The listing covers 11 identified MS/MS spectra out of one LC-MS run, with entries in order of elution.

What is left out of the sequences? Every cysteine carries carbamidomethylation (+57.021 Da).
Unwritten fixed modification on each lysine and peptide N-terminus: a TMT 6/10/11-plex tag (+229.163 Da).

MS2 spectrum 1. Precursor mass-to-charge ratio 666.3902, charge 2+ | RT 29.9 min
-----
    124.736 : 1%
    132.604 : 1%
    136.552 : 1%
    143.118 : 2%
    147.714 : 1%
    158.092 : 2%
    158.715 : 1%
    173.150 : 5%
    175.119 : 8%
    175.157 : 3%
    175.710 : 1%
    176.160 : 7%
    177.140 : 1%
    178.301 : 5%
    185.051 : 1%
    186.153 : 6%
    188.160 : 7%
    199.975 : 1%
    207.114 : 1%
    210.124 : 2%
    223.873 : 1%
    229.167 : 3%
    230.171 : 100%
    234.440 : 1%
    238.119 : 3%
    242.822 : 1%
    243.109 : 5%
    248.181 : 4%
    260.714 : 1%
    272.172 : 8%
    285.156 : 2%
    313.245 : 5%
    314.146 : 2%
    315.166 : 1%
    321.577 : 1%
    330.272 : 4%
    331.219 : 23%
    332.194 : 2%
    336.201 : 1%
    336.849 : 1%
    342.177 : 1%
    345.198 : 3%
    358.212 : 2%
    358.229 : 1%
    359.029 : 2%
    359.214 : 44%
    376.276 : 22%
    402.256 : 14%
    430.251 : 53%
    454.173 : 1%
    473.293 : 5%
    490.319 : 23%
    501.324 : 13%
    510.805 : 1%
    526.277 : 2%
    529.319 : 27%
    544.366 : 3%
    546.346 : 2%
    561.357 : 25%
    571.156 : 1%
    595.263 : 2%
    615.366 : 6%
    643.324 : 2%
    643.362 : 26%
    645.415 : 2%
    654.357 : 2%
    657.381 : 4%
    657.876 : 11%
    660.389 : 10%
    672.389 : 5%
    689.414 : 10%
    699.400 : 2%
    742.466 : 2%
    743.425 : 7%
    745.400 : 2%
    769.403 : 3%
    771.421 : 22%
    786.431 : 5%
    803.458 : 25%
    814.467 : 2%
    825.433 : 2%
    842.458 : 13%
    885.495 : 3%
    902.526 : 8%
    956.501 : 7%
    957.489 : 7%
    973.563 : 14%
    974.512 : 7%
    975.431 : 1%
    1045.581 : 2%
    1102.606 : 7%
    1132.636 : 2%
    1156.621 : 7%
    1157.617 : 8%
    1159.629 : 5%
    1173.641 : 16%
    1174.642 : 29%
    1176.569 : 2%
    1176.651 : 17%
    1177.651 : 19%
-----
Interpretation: EAVNQANK [almost certain, 99%]
Calculated monoisotopic mass: 1330.7611 Da; Species: Mus musculus
Ion assignments:
mz,ion
230.171,tag ion
430.251,b2
359.214,b1
529.319,b3
643.362,b4
803.458,y5
561.357,y3
331.219,a1
490.319,y2
376.276,y1
771.421,b5
973.563,y7
402.256,a2
842.458,b6
501.324,a3
657.876,parent-NH3 2+
689.414,y4
902.526,y6
956.501,b7
743.425,a5
615.366,a4
786.431,y5-NH3
672.389,y4-NH3
473.293,y2-NH3
243.109,internal-NQ
657.381,parent-H2O 2+
885.495,y6-NH3
285.156,internal-AVN
814.467,a6
825.433,b6-NH3
314.146,internal-NQA
342.177,internal-VNQ

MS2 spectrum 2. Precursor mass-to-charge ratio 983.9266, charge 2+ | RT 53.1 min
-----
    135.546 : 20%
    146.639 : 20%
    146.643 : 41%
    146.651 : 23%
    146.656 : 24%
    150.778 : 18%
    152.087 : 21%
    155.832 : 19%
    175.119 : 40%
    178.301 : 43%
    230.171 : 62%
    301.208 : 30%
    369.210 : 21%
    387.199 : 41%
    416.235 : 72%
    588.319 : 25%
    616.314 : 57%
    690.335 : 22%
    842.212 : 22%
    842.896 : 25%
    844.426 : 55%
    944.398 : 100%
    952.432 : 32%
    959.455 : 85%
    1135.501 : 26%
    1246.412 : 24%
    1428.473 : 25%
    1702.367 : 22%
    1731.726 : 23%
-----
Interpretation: ADAELDDPESEDM[+15.9949]ER [highly likely, 90%]
Calculated monoisotopic mass: 1965.8312 Da; Species: Mus musculus
Ion assignments:
mz,ion
944.398,y8-CH4SO
959.455,b7
416.235,b2
230.171,tag ion
616.314,b4
844.426,b6
387.199,y3-CH4SO
175.119,y1
301.208,b1
588.319,a4

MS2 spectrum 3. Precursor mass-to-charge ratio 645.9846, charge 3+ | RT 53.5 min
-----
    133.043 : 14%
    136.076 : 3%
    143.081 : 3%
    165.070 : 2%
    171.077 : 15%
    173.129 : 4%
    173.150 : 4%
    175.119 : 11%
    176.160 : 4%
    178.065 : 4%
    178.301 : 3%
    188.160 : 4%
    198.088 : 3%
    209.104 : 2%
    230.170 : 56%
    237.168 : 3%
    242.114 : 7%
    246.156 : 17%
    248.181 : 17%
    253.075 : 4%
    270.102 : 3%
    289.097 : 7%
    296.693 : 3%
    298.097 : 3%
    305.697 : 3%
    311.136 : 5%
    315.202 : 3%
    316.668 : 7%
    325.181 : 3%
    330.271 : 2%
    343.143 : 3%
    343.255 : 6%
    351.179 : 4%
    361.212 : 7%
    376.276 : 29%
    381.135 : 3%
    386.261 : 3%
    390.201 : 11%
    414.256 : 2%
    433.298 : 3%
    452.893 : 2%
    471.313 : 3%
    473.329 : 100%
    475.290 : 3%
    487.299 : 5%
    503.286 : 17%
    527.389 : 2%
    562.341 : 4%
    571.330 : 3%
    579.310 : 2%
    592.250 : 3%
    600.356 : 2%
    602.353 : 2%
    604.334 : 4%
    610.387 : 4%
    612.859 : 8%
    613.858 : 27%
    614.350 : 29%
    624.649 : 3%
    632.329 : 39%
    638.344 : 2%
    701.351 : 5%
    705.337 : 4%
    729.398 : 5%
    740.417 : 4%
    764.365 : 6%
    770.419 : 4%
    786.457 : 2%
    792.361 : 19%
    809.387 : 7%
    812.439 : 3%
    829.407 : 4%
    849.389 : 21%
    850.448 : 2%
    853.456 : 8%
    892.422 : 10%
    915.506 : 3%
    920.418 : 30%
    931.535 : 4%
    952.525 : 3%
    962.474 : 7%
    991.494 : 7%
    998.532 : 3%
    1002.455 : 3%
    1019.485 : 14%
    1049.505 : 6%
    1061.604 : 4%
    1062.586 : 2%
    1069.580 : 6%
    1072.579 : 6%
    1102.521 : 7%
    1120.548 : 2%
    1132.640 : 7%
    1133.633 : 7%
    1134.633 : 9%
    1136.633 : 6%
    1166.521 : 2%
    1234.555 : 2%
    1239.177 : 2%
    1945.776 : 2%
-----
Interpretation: CLECQVM[+15.9949]CHPK [almost certain, 99%]
Calculated monoisotopic mass: 1934.9241 Da; Species: Mus musculus
Ion assignments:
mz,ion
473.329,y2
230.170,tag ion
632.329,b3
920.418,b5
376.276,y1
792.361,b4
503.286,b2
1019.485,b6
133.043,imm C(cam)
390.201,b1
892.422,a5
853.456,y5-CH4SO
991.494,a6
1102.521,b7-CH4SO
764.365,a4
770.419,y4
610.387,y3
604.334,a3
305.697,y3 2+
624.649,parent-CH4SO 3+
1002.455,b6-NH3
952.525,y6-CH4SO
475.290,a2
237.168,y2 2+
1166.521,b7

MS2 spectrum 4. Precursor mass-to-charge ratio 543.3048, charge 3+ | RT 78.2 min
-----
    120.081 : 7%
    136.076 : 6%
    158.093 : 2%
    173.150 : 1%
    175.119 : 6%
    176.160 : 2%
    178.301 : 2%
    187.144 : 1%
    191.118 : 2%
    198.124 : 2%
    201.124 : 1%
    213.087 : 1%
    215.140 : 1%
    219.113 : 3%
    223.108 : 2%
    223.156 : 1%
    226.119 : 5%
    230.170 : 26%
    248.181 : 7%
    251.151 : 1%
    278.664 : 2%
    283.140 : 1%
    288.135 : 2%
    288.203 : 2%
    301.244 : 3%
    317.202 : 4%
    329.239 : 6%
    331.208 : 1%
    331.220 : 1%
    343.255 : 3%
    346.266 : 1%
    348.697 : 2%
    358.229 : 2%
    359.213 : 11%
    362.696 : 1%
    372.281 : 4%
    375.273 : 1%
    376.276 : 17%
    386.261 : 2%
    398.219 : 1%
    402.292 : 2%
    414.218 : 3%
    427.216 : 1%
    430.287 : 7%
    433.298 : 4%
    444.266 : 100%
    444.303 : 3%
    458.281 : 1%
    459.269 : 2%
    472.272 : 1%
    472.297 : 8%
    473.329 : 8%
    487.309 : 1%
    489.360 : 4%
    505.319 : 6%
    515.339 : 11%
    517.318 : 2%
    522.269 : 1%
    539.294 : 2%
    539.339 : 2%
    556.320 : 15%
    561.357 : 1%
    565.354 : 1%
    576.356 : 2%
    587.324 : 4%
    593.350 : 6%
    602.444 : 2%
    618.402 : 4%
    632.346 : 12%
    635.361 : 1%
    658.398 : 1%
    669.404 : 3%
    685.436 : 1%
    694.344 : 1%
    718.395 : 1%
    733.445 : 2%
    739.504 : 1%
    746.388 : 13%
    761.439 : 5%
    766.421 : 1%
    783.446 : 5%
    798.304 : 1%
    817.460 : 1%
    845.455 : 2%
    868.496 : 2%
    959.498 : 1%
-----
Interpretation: SLSDNVNLPQGVR [almost certain, 99%]
Calculated monoisotopic mass: 1626.8892 Da; Species: Mus musculus
Ion assignments:
mz,ion
230.170,tag ion
556.320,y5
746.388,b5
632.346,b4
430.287,b2
175.119,y1
783.446,y7
317.202,b1
669.404,y6
459.269,y4
402.292,a2
517.318,b3
158.093,y1-NH3
278.664,y5 2+
845.455,b6
539.294,y5-NH3
959.498,b7
331.208,y3
817.460,a6
766.421,y7-NH3
718.395,a5

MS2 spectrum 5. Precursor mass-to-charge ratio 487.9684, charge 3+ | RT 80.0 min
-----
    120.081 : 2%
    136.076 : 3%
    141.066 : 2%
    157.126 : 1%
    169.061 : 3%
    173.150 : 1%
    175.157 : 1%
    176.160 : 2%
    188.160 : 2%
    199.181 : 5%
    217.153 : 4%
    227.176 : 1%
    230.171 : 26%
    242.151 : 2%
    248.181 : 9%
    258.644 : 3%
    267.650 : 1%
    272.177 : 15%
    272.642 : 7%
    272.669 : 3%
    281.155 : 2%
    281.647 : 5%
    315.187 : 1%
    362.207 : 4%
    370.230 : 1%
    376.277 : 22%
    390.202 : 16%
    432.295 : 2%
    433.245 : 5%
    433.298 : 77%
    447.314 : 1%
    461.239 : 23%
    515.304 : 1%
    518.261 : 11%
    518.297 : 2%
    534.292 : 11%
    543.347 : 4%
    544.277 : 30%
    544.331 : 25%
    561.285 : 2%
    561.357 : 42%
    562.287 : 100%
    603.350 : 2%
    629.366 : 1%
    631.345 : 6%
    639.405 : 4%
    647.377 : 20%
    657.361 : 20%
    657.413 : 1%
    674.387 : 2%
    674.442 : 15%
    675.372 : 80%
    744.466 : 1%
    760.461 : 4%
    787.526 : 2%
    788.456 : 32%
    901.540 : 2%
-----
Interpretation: CATILLQGK [almost certain, 99%]
Calculated monoisotopic mass: 1460.8791 Da; Species: Mus musculus
Ion assignments:
mz,ion
562.287,b3
675.372,b4
433.298,y2
561.357,y3
788.456,b5
544.277,b3-H2O
230.171,tag ion
544.331,y3-NH3
461.239,b2
376.277,y1
657.361,b4-H2O
647.377,a4
390.202,b1
674.442,y4
534.292,a3
433.245,a2
199.181,internal-IL-CO
760.461,a5
543.347,y3-H2O
362.207,a1
217.153,y2 2+
272.669,y3-NH3 2+
242.151,internal-LQ
787.526,y5
901.540,b6
227.176,internal-IL
657.413,y4-NH3

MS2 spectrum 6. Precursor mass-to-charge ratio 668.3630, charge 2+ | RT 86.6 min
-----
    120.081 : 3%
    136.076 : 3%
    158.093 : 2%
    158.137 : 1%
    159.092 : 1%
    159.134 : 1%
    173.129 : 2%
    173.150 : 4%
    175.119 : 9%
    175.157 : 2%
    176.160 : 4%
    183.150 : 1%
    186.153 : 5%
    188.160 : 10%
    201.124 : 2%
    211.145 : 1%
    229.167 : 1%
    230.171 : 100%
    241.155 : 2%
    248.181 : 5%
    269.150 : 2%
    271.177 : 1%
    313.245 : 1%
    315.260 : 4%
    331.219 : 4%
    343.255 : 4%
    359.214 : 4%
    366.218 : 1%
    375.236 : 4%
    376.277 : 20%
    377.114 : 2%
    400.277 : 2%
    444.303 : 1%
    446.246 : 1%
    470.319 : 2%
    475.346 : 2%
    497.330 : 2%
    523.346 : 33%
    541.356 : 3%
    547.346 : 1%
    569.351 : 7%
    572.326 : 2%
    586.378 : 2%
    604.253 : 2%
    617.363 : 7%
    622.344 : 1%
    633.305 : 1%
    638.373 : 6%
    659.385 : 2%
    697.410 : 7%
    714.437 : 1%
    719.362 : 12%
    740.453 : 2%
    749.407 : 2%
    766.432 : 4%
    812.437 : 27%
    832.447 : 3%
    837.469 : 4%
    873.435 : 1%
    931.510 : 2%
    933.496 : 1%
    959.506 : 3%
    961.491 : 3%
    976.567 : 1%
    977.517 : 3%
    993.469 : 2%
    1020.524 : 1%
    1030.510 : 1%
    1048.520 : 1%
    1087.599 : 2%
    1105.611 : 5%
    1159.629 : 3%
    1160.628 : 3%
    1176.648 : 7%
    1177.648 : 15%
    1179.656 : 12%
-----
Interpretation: LDNM[+15.9949]LSELR [highly likely, 85%]
Calculated monoisotopic mass: 1334.7067 Da; Species: Mus musculus
Ion assignments:
mz,ion
230.171,tag ion
719.362,b4
175.119,y1
617.363,y5
343.255,b1
315.260,a1
832.447,b5
158.093,y1-NH3
993.469,y8
572.326,b3
1030.510,b7-H2O
1048.520,b7
271.177,y2-NH3
1020.524,a7

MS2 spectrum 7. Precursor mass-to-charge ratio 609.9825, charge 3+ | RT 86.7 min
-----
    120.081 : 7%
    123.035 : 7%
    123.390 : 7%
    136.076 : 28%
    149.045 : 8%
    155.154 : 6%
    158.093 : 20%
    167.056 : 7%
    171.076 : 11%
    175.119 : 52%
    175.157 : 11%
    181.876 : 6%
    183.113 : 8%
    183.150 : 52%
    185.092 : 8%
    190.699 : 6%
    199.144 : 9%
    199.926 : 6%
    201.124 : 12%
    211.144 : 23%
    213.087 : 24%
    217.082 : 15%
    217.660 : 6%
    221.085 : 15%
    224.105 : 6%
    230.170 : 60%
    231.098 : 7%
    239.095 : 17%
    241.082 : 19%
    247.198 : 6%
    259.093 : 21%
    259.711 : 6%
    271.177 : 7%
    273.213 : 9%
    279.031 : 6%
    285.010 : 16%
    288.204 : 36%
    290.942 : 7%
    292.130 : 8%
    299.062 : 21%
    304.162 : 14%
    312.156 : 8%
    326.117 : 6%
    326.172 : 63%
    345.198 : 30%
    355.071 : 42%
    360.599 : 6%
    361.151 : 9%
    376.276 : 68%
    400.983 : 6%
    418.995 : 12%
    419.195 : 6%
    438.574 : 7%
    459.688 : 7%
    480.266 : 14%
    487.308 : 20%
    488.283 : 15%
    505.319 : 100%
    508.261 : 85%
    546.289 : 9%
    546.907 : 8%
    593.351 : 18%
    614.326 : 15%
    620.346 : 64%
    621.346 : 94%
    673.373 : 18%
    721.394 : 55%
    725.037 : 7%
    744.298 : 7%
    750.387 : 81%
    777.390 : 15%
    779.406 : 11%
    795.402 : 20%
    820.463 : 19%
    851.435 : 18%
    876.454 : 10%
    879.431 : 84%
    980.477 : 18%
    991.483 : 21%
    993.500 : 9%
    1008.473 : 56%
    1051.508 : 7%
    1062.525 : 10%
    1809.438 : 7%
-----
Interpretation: DYIEEEVTDEK [almost certain, 99%]
Calculated monoisotopic mass: 1826.9191 Da; Species: Mus musculus
Ion assignments:
mz,ion
505.319,y2
621.346,b3
508.261,b2
879.431,b5
750.387,b4
376.276,y1
620.346,y3
230.170,tag ion
1008.473,b6
721.394,y4
345.198,b1
136.076,imm Y
259.093,internal-EE
487.308,y2-H2O
820.463,y5
241.082,internal-EE-H2O
980.477,a6
851.435,a5
593.351,a3
217.082,internal-TD
480.266,a2
201.124,internal-VT
183.113,internal-VT-H2O
231.098,internal-EE-CO

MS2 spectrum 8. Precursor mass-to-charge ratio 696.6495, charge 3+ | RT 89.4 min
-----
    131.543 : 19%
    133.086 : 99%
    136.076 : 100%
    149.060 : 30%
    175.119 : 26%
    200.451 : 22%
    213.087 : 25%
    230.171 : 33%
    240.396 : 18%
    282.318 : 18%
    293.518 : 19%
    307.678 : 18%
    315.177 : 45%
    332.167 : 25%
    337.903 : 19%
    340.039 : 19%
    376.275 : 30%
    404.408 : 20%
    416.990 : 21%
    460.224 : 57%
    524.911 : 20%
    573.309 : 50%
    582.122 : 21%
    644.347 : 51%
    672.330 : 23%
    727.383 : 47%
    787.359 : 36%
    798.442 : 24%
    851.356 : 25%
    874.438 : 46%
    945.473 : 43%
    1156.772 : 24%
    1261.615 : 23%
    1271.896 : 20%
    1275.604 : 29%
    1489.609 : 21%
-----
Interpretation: DDIATEAYEDELDM[+15.9949]GR [highly likely, 90%]
Calculated monoisotopic mass: 2086.9204 Da; Species: Mus musculus
Ion assignments:
mz,ion
136.076,imm Y
460.224,b2
644.347,b4
573.309,b3
727.383,b5-H2O
874.438,b6
315.177,y3-CH4SO
945.473,b7
787.359,y7-CH4SO
230.171,tag ion
175.119,y1
851.356,y7
672.330,y6-CH4SO

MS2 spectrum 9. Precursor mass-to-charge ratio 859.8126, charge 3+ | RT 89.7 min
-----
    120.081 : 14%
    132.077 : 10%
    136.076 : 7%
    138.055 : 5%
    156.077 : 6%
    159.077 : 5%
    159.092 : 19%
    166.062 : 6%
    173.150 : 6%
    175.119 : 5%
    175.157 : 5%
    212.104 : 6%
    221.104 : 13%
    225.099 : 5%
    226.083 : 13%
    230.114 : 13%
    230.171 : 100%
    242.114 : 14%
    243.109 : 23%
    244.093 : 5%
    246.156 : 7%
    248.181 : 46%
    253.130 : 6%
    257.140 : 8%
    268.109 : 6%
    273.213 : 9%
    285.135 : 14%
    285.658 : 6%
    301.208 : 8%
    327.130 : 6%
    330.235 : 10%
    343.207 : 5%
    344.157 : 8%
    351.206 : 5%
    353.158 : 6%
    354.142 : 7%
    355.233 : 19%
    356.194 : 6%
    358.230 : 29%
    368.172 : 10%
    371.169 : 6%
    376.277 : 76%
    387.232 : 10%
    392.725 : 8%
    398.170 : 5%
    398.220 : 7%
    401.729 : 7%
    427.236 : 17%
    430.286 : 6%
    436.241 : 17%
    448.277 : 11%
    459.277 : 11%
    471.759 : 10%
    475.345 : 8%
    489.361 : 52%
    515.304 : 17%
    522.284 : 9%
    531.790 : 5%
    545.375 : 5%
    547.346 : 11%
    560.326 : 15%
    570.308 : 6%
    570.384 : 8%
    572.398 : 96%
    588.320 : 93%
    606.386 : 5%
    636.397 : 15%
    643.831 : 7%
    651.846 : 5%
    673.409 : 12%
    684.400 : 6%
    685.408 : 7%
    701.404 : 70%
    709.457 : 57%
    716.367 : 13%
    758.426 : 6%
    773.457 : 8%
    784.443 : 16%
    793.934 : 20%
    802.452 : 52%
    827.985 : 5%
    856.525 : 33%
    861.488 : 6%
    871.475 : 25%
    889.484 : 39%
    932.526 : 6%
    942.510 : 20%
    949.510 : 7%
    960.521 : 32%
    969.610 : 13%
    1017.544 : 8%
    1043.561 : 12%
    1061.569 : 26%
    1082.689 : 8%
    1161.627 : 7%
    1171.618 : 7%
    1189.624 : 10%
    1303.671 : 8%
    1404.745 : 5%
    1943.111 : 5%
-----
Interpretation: QTEITSATQNQLLFHM[+15.9949]LK [almost certain, 99%]
Calculated monoisotopic mass: 2576.4038 Da; Species: Mus musculus
Ion assignments:
mz,ion
230.171,tag ion
572.398,y3-CH4SO
588.320,b3
376.277,y1
701.404,b4
709.457,y4-CH4SO
802.452,b5
489.361,y2
889.484,b6
856.525,y5-CH4SO
960.521,b7
358.230,b1
1061.569,b8
871.475,b6-H2O
243.109,internal-QN
942.510,b7-H2O
355.233,y4-CH4SO 2+
784.443,b5-H2O
636.397,y3
560.326,a3
120.081,imm F
285.135,internal-FH
969.610,y6-CH4SO
230.114,internal-TQ
1043.561,b8-H2O
673.409,a4
459.277,b2
1189.624,b9
387.232,y4 2+
330.235,a1
344.157,internal-TQN
773.457,y4
1082.689,y7-CH4SO
1303.671,b10
257.140,internal-FH-CO
398.220,internal-LFH
1171.618,b9-H2O
1161.627,a9
212.104,internal-TQ-H2O
570.308,b3-H2O
932.526,a7
371.169,internal-QNQ
356.194,internal-NQL
861.488,a6
159.077,internal-SA

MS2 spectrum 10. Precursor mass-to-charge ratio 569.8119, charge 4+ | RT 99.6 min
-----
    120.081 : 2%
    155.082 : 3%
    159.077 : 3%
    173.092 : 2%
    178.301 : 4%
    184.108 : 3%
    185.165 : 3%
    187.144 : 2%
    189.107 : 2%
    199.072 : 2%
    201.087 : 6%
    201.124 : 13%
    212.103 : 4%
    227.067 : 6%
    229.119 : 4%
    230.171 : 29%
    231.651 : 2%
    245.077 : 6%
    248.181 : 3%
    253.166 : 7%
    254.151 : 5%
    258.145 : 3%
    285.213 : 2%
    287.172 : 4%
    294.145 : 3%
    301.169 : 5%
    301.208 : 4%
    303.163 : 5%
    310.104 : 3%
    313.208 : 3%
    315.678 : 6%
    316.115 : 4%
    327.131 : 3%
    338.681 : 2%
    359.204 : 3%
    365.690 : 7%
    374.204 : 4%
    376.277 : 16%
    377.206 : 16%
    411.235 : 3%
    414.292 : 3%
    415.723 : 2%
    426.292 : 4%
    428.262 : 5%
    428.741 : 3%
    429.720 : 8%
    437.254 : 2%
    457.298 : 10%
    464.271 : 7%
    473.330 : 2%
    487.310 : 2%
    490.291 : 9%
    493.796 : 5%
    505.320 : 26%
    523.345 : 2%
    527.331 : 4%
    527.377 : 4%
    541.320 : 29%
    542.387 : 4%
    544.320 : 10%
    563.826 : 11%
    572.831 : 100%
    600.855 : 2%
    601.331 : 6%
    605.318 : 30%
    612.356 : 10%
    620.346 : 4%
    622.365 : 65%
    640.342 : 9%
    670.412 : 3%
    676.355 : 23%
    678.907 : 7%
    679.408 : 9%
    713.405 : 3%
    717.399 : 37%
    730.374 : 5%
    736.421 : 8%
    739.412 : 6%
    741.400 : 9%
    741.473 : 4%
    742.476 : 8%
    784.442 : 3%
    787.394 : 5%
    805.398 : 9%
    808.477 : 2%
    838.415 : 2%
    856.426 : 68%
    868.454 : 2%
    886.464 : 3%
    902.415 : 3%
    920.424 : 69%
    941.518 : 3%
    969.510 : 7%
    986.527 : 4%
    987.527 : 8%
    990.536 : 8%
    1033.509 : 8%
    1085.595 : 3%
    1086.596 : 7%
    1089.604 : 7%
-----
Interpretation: M[+15.9949]LDAEDIVGTLRPDEK [almost certain, 99%]
Calculated monoisotopic mass: 2275.2135 Da; Species: Mus musculus
Ion assignments:
mz,ion
572.831,y8 2+
920.424,b6
856.426,b6-CH4SO
622.365,y9 2+
717.399,y4
605.318,b3
541.320,b3-CH4SO
230.171,tag ion
505.320,y2
676.355,b4
377.206,b1
376.277,y1
201.124,internal-LD-CO
563.826,y8-H2O 2+
544.320,y7 2+
612.356,b4-CH4SO
805.398,b5
490.291,b2
679.408,y10 2+ 13C
741.400,b5-CH4SO
736.421,y11 2+
1033.509,b7
678.907,y10 2+
253.166,y2 2+
969.510,b7-CH4SO
227.067,internal-ED-H2O
245.077,internal-ED
201.087,internal-AE
493.796,y6 2+
428.262,internal-GTLR
787.394,b5-H2O
620.346,y3
316.115,internal-DAE
426.292,b2-CH4SO
229.119,internal-LD
258.145,internal-VGT
359.204,y4 2+
902.415,b6-H2O
941.518,y15-H2O 2+
428.741,y5-NH3 2+
886.464,b14 2+
159.077,internal-GT
173.092,internal-AE-CO
487.310,y2-H2O
437.254,y5 2+

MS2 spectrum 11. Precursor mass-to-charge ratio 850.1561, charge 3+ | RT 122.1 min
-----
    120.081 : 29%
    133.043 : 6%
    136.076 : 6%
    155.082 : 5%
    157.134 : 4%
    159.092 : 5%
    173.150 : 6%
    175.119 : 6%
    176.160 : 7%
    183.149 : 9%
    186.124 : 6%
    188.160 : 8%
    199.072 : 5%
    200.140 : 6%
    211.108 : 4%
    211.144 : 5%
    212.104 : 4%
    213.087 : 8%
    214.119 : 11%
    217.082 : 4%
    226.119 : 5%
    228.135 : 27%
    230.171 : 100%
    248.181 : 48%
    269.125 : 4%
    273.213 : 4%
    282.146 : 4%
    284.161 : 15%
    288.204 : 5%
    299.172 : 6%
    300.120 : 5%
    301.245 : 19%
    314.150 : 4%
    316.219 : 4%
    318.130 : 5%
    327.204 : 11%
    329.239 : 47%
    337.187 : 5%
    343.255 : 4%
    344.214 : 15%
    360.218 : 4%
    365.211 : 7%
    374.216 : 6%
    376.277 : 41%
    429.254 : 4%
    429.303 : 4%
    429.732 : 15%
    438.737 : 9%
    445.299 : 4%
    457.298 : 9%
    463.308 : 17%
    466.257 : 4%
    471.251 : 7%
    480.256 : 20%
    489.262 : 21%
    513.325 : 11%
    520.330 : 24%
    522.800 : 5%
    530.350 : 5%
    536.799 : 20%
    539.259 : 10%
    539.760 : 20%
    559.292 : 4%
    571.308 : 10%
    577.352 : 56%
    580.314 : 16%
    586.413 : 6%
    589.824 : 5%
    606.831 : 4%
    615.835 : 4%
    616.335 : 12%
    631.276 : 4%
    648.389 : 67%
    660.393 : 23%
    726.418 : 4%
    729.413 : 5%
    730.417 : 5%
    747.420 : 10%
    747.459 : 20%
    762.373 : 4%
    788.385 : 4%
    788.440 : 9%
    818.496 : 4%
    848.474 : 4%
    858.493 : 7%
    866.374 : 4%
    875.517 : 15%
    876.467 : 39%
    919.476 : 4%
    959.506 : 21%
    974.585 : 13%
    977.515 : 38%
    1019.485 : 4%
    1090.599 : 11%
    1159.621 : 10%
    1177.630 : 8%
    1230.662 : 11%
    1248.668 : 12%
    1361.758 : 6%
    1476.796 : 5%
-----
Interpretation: VPSFSETLSALNVVQVAGGSK [almost certain, 99%]
Calculated monoisotopic mass: 2547.4314 Da
Ion assignments:
mz,ion
230.171,tag ion
648.389,y5
577.352,y4
329.239,b1
376.277,y1
876.467,b6
977.515,b7
120.081,imm F
228.135,internal-LN
520.330,y3
660.393,b4
959.506,b7-H2O
747.459,y6
301.245,a1
463.308,y2
875.517,y7
974.585,y8
1248.668,b10
1230.662,b10-H2O
327.204,internal-LNV
1090.599,b8
214.119,internal-NV
513.325,b3
1159.621,b9-H2O
747.420,b5
1177.630,b9
858.493,y7-NH3
1361.758,b11
200.140,internal-LN-CO
299.172,internal-ALN
186.124,internal-NV-CO
300.120,internal-SET-H2O
199.072,internal-SE-H2O
729.413,b5-H2O
318.130,internal-SET
848.474,a6
445.299,y2-H2O
217.082,internal-SE
429.254,y7-H2O 2+

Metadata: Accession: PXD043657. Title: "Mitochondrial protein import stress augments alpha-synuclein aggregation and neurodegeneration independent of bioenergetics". The sample is from Mus musculus. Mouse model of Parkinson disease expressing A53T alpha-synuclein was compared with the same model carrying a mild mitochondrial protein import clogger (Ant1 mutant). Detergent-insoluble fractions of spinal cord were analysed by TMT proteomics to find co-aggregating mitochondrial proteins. Experimental condition: material: spinal cord, Triton X-100 insoluble fraction; extract: 0.5% Triton X-100 insoluble fraction. Protease used: trypsin. Run on Orbitrap Fusion Lumos.